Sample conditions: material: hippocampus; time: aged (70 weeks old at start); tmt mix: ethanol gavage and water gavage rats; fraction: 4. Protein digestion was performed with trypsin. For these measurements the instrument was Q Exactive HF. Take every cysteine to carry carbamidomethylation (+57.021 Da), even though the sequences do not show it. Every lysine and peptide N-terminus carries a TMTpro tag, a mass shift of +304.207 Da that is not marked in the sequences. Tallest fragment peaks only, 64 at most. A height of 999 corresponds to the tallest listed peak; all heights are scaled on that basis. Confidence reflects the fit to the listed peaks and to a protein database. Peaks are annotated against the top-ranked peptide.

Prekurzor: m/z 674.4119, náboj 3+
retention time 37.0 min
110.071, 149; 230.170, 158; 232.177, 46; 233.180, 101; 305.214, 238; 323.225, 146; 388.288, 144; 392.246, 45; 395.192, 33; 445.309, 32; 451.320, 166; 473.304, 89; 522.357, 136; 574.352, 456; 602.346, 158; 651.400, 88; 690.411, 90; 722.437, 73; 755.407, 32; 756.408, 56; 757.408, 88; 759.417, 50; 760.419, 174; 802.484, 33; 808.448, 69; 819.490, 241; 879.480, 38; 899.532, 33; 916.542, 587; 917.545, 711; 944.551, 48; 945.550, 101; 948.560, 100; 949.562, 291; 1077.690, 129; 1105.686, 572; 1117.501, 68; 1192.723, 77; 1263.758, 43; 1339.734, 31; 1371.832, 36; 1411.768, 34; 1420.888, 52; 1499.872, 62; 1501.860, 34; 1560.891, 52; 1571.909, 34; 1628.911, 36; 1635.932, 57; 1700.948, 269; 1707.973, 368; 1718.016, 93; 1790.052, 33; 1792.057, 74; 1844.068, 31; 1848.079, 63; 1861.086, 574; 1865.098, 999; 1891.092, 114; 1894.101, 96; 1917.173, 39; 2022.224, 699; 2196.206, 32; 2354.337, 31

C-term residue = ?
Lysine (K)

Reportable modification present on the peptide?
None.

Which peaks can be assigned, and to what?
451.320: y1 +K, 522.357: y2 +A, 651.400: y3 +E, 722.437: y4 +A, 819.490: y5 +P, 916.542: y6 +P, 473.304: b2 +PA, 602.346: b3 +E, 1105.686: b5 +AK, 1499.872: b9, 445.309: a2, 574.352: a3, 1077.690: a5, 395.192: int(PPAE), 305.214: whole tag

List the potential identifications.
PAEAKPPAEAK
Conf.: firm, 99%
Other contenders: none close

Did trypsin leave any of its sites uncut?
Zero missed sites.

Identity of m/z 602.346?
The peak at m/z 602.346 is the ion b3, which here means the first 3 residues (PAE), charge 1+.

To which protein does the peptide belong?
Neurofilament heavy polypeptide (Nefh, P16884), residues 721 to 731.